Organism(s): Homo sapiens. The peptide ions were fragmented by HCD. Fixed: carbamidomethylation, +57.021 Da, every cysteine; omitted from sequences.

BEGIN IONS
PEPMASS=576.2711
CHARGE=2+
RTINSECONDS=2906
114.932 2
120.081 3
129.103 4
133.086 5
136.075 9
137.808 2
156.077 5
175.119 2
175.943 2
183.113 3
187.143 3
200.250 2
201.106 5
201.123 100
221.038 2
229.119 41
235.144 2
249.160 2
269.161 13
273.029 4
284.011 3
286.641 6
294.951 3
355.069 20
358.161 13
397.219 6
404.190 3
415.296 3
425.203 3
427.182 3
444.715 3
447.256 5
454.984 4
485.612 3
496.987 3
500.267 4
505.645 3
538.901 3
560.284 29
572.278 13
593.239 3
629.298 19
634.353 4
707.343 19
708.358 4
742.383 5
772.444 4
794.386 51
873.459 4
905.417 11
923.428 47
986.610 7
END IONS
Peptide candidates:
- DLQ[+0.9840]SFYQLH (0.99)
Modifications: deamidation on Q3; Formula: C53H74N12O17; Monoisotopic mass: 1150.5295 Da; Precursor mass error: -1.6 ppm; Matched intensity: 63%; Bonds covered: 6 of 8; Species: Homo sapiens; Measured neutral mass: 1150.528 Da
Matched peaks:
* 156.077 = y1+
* 269.161 = y2+
* 397.219 = y3+
* 560.284 = y4+
* 794.386 = y6+
* 923.428 = y7+
* 229.119 = b2+
* 358.161 = b3+
* 905.417 = y7-H2O+
* 427.182 = b4-H2O+
* 201.123 = a2+
* 120.081 = immonium F
* 136.075 = immonium Y